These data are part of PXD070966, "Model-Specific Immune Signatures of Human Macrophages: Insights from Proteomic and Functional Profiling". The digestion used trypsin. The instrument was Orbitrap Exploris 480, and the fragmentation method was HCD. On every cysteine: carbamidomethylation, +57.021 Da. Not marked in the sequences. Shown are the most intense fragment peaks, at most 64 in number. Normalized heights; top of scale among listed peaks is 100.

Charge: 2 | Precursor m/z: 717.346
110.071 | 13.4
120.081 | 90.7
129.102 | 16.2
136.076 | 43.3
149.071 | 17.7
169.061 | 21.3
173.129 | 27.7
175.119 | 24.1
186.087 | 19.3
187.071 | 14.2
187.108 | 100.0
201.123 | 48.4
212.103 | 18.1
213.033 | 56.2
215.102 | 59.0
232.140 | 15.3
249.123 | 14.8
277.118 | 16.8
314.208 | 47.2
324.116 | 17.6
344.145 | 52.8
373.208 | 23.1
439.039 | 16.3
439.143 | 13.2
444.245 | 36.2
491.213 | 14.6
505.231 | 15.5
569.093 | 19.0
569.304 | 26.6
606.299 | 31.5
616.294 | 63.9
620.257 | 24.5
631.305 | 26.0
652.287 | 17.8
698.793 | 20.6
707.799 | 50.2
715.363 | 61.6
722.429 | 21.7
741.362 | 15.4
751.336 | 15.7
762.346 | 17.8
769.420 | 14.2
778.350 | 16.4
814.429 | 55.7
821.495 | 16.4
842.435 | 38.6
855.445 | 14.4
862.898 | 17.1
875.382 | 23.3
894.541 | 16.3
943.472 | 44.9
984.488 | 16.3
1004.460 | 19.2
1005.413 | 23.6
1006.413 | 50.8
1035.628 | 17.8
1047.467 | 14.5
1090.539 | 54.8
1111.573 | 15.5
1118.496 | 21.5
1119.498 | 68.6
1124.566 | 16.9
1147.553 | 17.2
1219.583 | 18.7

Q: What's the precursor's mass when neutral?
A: The m/z less the proton mass (1.00728), all multiplied by 2, is 1432.677 Da.

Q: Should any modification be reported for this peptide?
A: None to report.

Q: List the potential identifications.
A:
- DVEFEVVGDAPEK [99%]

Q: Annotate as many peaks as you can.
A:
120.081: imm(F)
129.102: y(1)-H2O
187.108: a(2)
215.102: b(2)
344.145: b(3)
373.208: y(3)
444.245: y(4)
491.213: b(4)
505.231: int(VEFE)
616.294: y(6)
620.257: b(5)
715.363: y(7)
814.429: y(8)
943.472: y(9)
1090.539: y(10)
1219.583: y(11)

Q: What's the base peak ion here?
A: The signal at m/z 187.108 corresponds to a(2), namely the first 2 residues (DV), charge 1+, minus CO.